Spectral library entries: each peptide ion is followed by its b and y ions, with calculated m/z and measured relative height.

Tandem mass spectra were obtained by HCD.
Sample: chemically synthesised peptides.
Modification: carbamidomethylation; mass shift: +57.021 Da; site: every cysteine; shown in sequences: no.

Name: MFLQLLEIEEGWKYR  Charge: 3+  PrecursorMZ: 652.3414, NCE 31
175.119;25% (y1) | 279.116;40% (b2) | 338.182;4% (y2) | 392.200;11% (b3) |
419.714;4% (y6++) | 466.277;10% (y3) | 520.259;6% (b4) | 540.777;11% (y8++) |
605.299;10% (y9++) | 652.357;100% (y4) | 661.841;21% (y10++) | 709.378;23% (y5) |
718.383;38% (y11++) | 782.412;21% (y12++) | 838.421;21% (y6) | 838.954;28% (y13++) |
912.488;7% (y14++) | 967.463;25% (y7) | 1080.547;26% (y8) | 1209.590;29% (y9) |
1322.674;13% (y10) | 1435.758;6% (y11)

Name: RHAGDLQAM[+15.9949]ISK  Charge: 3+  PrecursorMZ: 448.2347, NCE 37
147.113;8% (y1) | 147.587;6% (b2++) | 183.106;8% (b3++) | 211.617;10% (b4++) |
234.145;23% (y2) | 269.130;52% (b5++) | 294.167;21% (b2) | 325.672;4% (b6++) |
347.229;9% (y3) | 365.204;3% (b3) | 389.701;7% (b7++) | 422.226;8% (b4) |
425.220;3% (b8++) | 494.264;4% (y4) | 537.253;100% (b5) | 565.301;12% (y5) |
650.337;14% (b6) | 693.360;3% (y6) | 778.395;3% (b7) | 849.433;2% (b8)

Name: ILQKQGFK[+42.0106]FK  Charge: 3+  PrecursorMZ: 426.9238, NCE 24
147.113;4% (y1) | 227.175;10% (b2) | 294.181;6% (y2) | 462.769;17% (y7++) |
464.287;8% (y3) | 526.798;37% (y8++) | 583.340;100% (y9++) | 611.355;3% (y4) |
668.377;19% (y5) | 796.435;18% (y6) | 924.530;14% (y7)

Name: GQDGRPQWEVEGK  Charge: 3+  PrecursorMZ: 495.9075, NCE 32
147.113;11% (y1) | 186.087;27% (b2) | 204.134;52% (y2) | 301.114;2% (b3) |
333.177;17% (y3) | 432.245;17% (y4) | 486.743;5% (y8++) | 514.237;2% (b5) |
561.288;11% (y5) | 564.793;2% (y9++) | 593.304;40% (y10++) | 650.818;100% (y11++) |
739.348;1% (b7) | 747.367;8% (y6) | 972.479;5% (y8)

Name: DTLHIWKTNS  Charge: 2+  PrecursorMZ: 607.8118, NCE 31
106.050;3% (y1) | 217.082;24% (b2) | 220.093;25% (y2) | 321.140;16% (y3) |
443.233;100% (y7++) | 447.745;2% (b7++) | 449.235;38% (y4) | 467.225;99% (b4) |
498.269;14% (b8++) | 499.775;21% (y8++) | 550.298;13% (y9++) | 555.291;27% (b9++) |
580.309;78% (b5) | 635.315;69% (y5) | 748.399;47% (y6) | 766.388;33% (b6) |
885.458;30% (y7) | 894.483;15% (b7) | 995.531;8% (b8) | 998.542;4% (y8)

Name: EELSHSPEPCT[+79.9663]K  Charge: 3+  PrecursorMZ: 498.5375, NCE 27
147.113;8% (y1) | 259.092;8% (b2) | 293.109;21% (y4++) | 406.156;6% (y6++) |
488.157;6% (y3) | 503.727;10% (b9++) | 518.202;9% (y8++) | 561.718;30% (y9++) |
585.210;100% (y4) | 618.260;27% (y10++) | 683.299;3% (b6) | 811.306;13% (y6) |
898.338;10% (y7)

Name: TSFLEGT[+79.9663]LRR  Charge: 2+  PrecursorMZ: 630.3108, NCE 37
175.119;100% (y1) | 189.087;35% (b2) | 336.155;30% (b3) | 444.304;16% (y3)

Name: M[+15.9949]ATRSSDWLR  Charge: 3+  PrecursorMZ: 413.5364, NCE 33
175.119;96% (y1) | 219.080;4% (b2) | 237.645;3% (y3++) | 288.203;58% (y2) |
460.241;12% (y7++) | 474.282;100% (y3) | 510.765;56% (y8++) | 546.283;64% (y9++) |
589.309;22% (y4) | 676.341;12% (y5) | 763.373;20% (y6)

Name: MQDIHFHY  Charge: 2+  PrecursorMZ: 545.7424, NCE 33
182.081;43% (y1) | 260.106;42% (b2) | 302.137;10% (y4++) | 319.140;100% (y2) |
358.679;5% (y5++) | 375.133;49% (b3) | 416.193;5% (y6++) | 455.205;7% (b7++) |
466.208;51% (y3) | 480.222;17% (y7++) | 488.217;5% (b4) | 603.267;47% (y4) |
625.276;16% (b5) | 716.352;31% (y5) | 772.345;13% (b6) | 831.378;83% (y6) |
959.437;19% (y7)

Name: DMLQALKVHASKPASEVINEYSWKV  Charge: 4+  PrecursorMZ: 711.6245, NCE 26
118.086;54% (y1) | 246.181;51% (y2) | 247.075;48% (b2) | 360.159;19% (b3) |
432.261;13% (y3) | 463.224;13% (y7++) | 518.784;11% (b9++) | 519.293;49% (y4) |
519.766;22% (y8++) | 569.635;25% (b16+++) | 602.657;100% (b17+++) | 640.352;59% (b18+++) |
661.866;35% (b12++) | 672.339;46% (b6) | 678.366;19% (b19+++) | 682.356;83% (y5) |
721.381;41% (b20+++) | 745.911;21% (b14++) | 786.094;32% (y21+++) | 789.427;38% (b15++) |
811.398;36% (y6) | 825.430;14% (y14++) | 828.780;63% (y22+++) | 853.948;51% (b16++) |
866.474;75% (y23+++) | 868.946;25% (y15++) | 903.483;95% (b17++) | 904.465;65% (y16++) |
925.441;98% (y7) | 960.025;51% (b18++) | 1038.526;35% (y8) | 1081.567;19% (b20++)

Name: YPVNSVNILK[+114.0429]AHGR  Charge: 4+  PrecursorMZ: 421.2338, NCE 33
175.119;17% (y1) | 228.130;26% (y5+++) | 232.140;32% (y2) | 261.123;16% (b2) |
341.691;28% (y5++) | 360.192;7% (b3) | 369.199;47% (y3) | 398.233;62% (y6++) |
440.236;100% (y4) | 454.775;27% (y7++) | 474.235;20% (b4) | 503.272;11% (b13+++) |
511.796;24% (y8++) | 561.267;61% (b5) | 660.335;7% (b6) | 682.374;78% (y5) |
774.378;10% (b7) | 795.458;93% (y6) | 908.542;4% (y7)

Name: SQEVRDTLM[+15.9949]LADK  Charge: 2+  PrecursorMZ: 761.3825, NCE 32
147.113;70% (y1) | 216.098;20% (b2) | 262.140;100% (y2) | 333.177;60% (y3) |
345.140;25% (b3) | 446.261;30% (y4) | 465.238;15% (b8++) | 538.756;45% (b9++) |
929.469;30% (b8) | 1076.504;50% (b9) | 1189.588;20% (b10) | 1260.625;30% (b11)